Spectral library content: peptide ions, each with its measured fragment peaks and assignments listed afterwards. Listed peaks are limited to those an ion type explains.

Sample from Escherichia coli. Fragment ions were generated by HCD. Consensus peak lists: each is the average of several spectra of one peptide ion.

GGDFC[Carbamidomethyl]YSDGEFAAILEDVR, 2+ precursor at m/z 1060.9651
120.081|0.480 [immonium F] 133.043|0.089 [immonium C(cam)] 136.076|0.189 [immonium Y] 158.093|0.050 [y1-NH3] 175.120|0.240 [y1]
230.078|0.247 [b3] 274.188|1.000 [y2] 296.107|0.131 [internal C[Carbamidomethyl]Y-CO] 308.107|0.157 [internal FC[Carbamidomethyl]] 324.102|0.077 [internal C[Carbamidomethyl]Y]
349.152|0.235 [a4] 377.146|0.158 [b4] 389.215|0.167 [y3] 411.134|0.043 [internal C[Carbamidomethyl]YS] 509.183|0.072 [a5]
518.258|0.153 [y4] 526.161|0.038 [internal C[Carbamidomethyl]YSD] 537.177|0.127 [b5] 631.343|0.473 [y5] 700.240|0.050 [b6]
744.427|0.250 [y6] 815.464|0.305 [y7] 886.501|0.298 [y8] 1033.571|0.394 [y9] 1162.612|0.088 [y10]
1219.634|0.460 [y11] 1334.661|0.275 [y12] 1403.679|0.053 [y13-H2O] 1421.694|0.581 [y13] 1584.756|0.301 [y14]
1744.785|0.075 [y15]
Est. probability: 99%